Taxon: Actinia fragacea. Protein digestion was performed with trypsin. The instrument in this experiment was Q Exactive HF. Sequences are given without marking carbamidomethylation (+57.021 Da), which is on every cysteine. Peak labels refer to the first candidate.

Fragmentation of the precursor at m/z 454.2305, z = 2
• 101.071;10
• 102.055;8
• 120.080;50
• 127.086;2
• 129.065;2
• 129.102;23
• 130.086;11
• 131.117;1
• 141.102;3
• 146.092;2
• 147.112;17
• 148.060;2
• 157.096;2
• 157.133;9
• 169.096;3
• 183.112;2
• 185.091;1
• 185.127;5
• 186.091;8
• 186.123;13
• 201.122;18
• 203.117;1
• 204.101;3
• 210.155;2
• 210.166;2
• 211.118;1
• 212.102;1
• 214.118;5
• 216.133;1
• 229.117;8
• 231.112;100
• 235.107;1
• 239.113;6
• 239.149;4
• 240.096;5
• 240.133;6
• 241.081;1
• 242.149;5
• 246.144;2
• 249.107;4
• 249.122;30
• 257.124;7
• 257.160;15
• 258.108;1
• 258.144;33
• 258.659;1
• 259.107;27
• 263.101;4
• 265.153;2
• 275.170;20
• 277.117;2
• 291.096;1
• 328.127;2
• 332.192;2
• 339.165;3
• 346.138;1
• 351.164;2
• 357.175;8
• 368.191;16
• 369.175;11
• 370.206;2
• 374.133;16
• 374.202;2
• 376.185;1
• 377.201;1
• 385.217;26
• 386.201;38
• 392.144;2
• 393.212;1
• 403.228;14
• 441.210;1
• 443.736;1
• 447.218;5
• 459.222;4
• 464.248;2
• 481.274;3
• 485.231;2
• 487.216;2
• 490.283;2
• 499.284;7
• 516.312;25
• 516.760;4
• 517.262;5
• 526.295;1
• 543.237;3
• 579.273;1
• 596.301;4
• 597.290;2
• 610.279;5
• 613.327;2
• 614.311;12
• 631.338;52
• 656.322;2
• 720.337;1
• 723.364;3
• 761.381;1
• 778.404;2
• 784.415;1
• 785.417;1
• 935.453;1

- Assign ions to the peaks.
  y1 +K 147.112
y2 +Q 275.170
y3 +Q 403.228
y4 +L 516.312
y4²⁺ 258.659
y5 +D 631.338
y6 +F 778.404
b2 +EF 277.117
b3 +D 392.144
y1-H2O 129.102
y1-NH3 130.086
y2-H2O 257.160
y2-NH3 258.144
y3-H2O 385.217
y3-NH3 386.201
y4-NH3 499.284
y5-H2O 613.327
y5-NH3 614.311
y6-NH3 761.381
b2-H2O 259.107
b3-H2O 374.133
b4-H2O 487.216
a1 102.055
a2 249.122
internal DL-CO 201.122
internal DL 229.117
internal FD-CO 235.107
internal LQ 242.149
internal QQ 257.124
internal FD 263.101
internal DLQ 357.175
internal LQQ 370.206
internal FDL 376.185
internal DLQQ 485.231
immonium Q 101.071
immonium F 120.080

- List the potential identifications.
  {"EFDLQQK": 0.99}
Likely also present: ALLYDGQK, 2+, precursor 454.25. Ions: b2 185.127, y3 332.192, y4 447.218, y5 610.279, y6 723.364